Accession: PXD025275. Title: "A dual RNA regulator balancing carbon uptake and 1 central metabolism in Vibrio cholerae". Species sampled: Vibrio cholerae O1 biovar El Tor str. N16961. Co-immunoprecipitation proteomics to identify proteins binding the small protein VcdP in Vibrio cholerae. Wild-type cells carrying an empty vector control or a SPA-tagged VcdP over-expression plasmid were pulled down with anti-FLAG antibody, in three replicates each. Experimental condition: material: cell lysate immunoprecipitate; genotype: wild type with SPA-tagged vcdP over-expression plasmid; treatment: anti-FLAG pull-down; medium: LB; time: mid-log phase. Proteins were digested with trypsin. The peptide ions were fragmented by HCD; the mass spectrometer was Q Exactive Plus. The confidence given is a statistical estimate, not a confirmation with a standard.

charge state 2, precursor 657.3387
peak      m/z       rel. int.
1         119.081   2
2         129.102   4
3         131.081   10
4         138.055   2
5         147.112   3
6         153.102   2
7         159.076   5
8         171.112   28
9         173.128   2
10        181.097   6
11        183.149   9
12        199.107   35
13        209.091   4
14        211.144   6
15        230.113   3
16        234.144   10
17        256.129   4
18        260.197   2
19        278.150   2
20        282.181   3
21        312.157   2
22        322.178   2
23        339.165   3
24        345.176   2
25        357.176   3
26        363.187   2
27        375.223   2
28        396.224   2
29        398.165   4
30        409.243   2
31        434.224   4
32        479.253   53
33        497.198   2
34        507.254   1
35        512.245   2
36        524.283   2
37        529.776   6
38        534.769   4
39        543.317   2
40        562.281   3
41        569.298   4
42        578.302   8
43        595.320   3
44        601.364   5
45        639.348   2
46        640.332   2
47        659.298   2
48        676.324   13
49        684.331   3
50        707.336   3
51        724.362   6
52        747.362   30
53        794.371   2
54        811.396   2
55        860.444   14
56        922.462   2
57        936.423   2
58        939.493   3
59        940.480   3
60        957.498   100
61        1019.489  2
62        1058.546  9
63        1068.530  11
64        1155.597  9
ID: SAPTPLANQAESK
Assignment confidence: confident
Mods: none; Chemical formula: C55H92N16O21; Error: +0.4 ppm; Intensity explained: 84%; From protein: protein-N(pi)-phosphohistidine--D-fructose phosphotransferase (VC_1826, Q9KR21); Protein positions: 149-161; Observed mass: 1312.663 Da; Stretches of unproven order: S1-A2
Fragment ions: 957.50: y9, 479.25: y9^2, 199.11: internal PT, 747.36: y7, 171.11: internal PT-28, 860.44: y8, 676.32: y6, 131.08: a2, 234.14: y2, 183.15: internal PL-28, 1058.55: y10, 1155.60: y11, 578.30: y11^2, 181.10: internal PT-18, 529.78: y10^2, 211.14: internal PL, 159.08: b2, 256.13: b3, 129.10: y1-18, 434.22: y4, 569.30: y11-18^2, 940.48: y9-17, 357.18: b4, 339.17: b4-18, 562.28: y5, 282.18: internal PLA, 939.49: y9-18, 595.32: internal PLANQA, 147.11: y1, 524.28: internal PLANQ, 363.19: y3, 396.22: internal PLAN, 345.18: y3-18, 409.24: internal PTPL, 659.30: y6-17